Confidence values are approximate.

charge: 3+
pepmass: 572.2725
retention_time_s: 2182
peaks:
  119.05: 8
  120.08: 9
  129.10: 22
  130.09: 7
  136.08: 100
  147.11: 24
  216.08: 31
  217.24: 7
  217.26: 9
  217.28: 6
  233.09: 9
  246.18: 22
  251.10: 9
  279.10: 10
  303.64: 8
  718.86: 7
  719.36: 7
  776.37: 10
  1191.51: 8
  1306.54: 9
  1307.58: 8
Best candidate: YDSTQGRFDGNVEVK
Match confidence: highly likely
PTMs: none
Elemental formula: C73H111N21O27
Monoisotopic mass: 1713.7958 Da
Precursor error: -0.1 ppm
Explained intensity: 69%
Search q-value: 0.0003
Source protein: Glyceraldehyde-3-phosphate dehydrogenase (gapC, Q8DVV3)
Residues: 47-61
Order not fixed by the main ion series: S3-E13
Peak assignments:
120.08	immonium F
129.10	y1-18
130.09	y1-17
136.08	immonium Y
147.11	y1
246.18	y2
251.10	a2
279.10	b2
718.86	y13^2
719.36	y13^2+i
776.37	y14^2

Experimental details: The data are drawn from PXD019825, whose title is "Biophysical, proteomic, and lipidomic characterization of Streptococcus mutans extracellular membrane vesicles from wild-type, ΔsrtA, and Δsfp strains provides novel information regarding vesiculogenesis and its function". Source species: Streptococcus mutans serotype C. Conditions of this sample: material: cytoplasmic membrane; medium: Terleckyj defined medium; genotype: sfp deletion. The protease here was trypsin. Mass spectrometer used: Q Exactive HF.